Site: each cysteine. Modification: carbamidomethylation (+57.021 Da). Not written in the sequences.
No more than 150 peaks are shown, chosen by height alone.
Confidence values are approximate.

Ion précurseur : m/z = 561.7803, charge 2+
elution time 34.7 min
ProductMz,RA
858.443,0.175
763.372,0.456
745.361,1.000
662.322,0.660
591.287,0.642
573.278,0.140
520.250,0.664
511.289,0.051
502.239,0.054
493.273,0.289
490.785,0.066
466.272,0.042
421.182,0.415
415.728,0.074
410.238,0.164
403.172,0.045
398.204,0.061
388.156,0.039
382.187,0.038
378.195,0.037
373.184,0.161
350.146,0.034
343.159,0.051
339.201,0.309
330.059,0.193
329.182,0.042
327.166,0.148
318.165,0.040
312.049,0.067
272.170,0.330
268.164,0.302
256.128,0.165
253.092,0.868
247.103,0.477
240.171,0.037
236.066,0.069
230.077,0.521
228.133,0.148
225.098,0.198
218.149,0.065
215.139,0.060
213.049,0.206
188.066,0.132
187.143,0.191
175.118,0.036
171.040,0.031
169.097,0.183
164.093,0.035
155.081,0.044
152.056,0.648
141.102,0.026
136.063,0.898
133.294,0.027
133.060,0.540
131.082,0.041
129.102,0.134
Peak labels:
mz,ion
133.060,y1
247.103,y2
253.092,b2
350.146,b3
421.182,b4
520.250,b5
591.287,b6
662.322,b7
763.372,b8
382.187,b8(2+)
230.077,y2-NH3
343.159,y3-NH3
403.172,b4-H2O
502.239,b5-H2O
573.278,b6-H2O
745.361,b8-H2O
373.184,b8-H2O(2+)
858.443,b9-H2O
225.098,a2
141.102,PA-CO internal
169.097,PA internal
187.143,TL-CO internal
215.139,TL internal
228.133,LN internal
268.164,PAV internal
329.182,TLN internal
339.201,PAVA internal
410.238,PAVAA internal
511.289,PAVAAT internal
Peptide matches:
1. DHPAVAATLNN	0.99
PTMs: none | Mass error: -0.4 ppm | Explained intensity: 69% | Bonds covered: 9 of 10 | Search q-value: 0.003 | Precursor neutral mass: 1121.546 Da

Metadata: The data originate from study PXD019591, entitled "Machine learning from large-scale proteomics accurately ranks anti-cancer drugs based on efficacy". The sample analysed here came from Homo sapiens. The sample: material: cancer cell line. Digestion: trypsin. The peptides were measured on Q Exactive Plus.